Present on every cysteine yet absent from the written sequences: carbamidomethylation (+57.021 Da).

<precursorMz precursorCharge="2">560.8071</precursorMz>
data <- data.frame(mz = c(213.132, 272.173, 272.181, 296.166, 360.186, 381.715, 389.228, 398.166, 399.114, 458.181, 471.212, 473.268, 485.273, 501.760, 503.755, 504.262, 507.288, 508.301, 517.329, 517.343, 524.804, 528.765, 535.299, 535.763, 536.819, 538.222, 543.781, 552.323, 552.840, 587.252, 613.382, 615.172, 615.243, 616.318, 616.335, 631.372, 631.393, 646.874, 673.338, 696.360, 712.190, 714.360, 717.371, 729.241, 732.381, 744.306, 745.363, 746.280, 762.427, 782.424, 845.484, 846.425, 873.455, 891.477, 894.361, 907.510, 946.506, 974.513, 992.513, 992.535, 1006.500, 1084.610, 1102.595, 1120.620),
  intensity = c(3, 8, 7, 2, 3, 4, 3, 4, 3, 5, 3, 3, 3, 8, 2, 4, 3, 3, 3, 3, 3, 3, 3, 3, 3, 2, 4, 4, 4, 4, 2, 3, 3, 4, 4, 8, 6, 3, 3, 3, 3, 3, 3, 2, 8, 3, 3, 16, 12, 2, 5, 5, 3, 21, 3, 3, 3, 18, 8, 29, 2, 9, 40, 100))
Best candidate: KTEMNKLEK (confident, 99%)
Modified residues: none; Chemical formula: C47H85N13O16S; Monoisotopic mass: 1119.5958 Da; Share of listed intensity explained: 44%; Bonds covered: 7 of 8; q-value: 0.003
Fragment annotation: p 1120.620; y7 891.477; b8 974.513; y6 762.427; y8 992.513; b6 732.381; y5 631.372; y6++ 381.715; b5-NH3 587.252; b6-H2O 714.360; NKLE internal 485.273; y7-H2O 873.455; a8 946.506; y4 517.329; y5-H2O 613.382

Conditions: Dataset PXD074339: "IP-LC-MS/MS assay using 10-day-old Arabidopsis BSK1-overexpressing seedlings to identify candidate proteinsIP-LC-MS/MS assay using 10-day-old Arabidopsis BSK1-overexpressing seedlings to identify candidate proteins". The material is from Arabidopsis thaliana. The study seeks proteins that interact with the kinase BSK1 in Arabidopsis. Conditions of this sample: material: seedlings; time: 10 days; extract: anti-GFP immunoprecipitation. The proteins were cleaved with trypsin. MS/MS on timsTOF Pro, fragmentation by CID.